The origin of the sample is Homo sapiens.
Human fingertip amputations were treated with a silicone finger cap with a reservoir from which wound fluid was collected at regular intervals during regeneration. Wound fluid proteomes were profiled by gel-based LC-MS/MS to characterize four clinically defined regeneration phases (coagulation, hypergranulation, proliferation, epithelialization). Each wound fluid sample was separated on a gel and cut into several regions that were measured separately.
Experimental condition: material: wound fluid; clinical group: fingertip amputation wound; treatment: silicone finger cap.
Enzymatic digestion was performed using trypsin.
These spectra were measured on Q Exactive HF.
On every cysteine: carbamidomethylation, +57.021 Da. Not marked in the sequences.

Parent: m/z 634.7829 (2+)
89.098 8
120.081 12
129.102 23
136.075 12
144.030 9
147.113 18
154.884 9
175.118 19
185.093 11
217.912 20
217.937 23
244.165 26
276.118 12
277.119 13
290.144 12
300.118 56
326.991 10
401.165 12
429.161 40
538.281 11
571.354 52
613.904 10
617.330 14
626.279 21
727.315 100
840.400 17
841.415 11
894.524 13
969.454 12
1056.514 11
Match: (+26)-TGDEITYQCR
Posterior probability: 0.90
Calculated monoisotopic mass: 1267.5503 Da | Explained intensity: 49% | Cleavages seen: 6 of 9 | From protein: Complement factor H (CFH, P08603) | Residues: 286-295 | Residues the ladder does not order: T1-G2, Y7-C9
Annotation: {"727.32": "y5", "300.12": "b3", "429.16": "b4", "626.28": "y4", "175.12": "y1", "840.40": "y6", "969.45": "y7", "136.08": "immonium Y", "401.17": "a4", "185.09": "b2"}